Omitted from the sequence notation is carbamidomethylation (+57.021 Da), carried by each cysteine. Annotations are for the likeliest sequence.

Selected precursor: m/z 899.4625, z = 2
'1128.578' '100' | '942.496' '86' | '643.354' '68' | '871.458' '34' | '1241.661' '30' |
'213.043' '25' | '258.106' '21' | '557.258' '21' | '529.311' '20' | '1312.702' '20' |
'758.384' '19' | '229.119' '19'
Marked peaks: 529.311 [y5], 643.354 [y6], 758.384 [y7], 871.458 [y8], 942.496 [y9], 1128.578 [y10], 1241.661 [y11], 1312.702 [y12], 229.119 [b2], 557.258 [b6]
Candidate: EVADAALWALDNPGISR
Assignment confidence: 0.99
Mods: none
Theoretical neutral mass: 1796.9057 Da
Matched intensity: 90%
Backbone bonds with an ion: 9 of 16
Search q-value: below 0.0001

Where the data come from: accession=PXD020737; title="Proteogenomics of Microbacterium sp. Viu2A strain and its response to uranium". The material is from Microbacterium sp. Sample details: strain: Viu2A. Digestion of the proteins employed trypsin. Instrument: Q Exactive HF.